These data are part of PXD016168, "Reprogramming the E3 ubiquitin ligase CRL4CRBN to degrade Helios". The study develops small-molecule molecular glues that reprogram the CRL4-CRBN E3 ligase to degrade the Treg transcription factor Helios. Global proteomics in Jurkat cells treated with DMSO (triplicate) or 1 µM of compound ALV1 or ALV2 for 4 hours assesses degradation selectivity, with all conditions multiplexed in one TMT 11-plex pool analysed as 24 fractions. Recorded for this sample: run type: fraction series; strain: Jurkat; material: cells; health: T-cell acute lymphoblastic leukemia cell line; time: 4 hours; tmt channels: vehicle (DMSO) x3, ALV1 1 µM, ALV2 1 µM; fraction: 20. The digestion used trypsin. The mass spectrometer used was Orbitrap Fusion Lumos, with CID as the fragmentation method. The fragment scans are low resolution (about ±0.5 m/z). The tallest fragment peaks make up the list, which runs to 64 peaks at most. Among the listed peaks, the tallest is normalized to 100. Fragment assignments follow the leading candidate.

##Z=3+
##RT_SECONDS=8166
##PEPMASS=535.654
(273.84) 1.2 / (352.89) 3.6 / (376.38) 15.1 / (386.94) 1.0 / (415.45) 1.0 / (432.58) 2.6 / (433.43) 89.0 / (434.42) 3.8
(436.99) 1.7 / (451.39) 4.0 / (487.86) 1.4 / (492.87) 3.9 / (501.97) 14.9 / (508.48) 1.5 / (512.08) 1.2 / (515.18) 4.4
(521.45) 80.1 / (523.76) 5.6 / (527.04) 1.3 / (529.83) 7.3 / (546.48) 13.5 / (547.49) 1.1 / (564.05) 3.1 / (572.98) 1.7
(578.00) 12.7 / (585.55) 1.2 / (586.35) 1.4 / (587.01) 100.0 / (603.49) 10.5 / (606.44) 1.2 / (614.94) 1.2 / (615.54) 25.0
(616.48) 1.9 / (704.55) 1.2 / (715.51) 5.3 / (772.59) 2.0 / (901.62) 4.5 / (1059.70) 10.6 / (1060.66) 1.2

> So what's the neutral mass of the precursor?
With 1.00728 as the proton mass, (m/z − 1.00728) × 3 = 1603.940 Da.

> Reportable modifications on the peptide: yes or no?
Yes, namely a TMT 6/10/11-plex tag on the N-terminus and a TMT 6/10/11-plex tag on K11.

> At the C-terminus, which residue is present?
Lysine, i.e. K.

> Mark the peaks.
376.38 (y1 +K[TMT6plex]); 433.43 (y2 +G); 546.48 (y3 +I); 1059.70 (b8); 587.01 (b9++ +I); 615.54 (b10++ +G); 715.51 (b5-H2O); 521.45 (b8-H2O++); 578.00 (b9-H2O++); 529.83 (parent-H2O+++); 434.42 (y2 M+1); 547.49 (y3 M+1); 1060.66 (b8 M+1)

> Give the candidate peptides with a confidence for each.
[TMT6plex]-MATAEVLNIGK[TMT6plex] - firm

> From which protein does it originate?
Bifunctional phosphoribosylaminoimidazole carboxylase/phosphoribosylaminoimidazole succinocarboxamide synthetase (PAICS, P22234), residues 1 to 11.

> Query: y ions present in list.
y1, y2 and y3.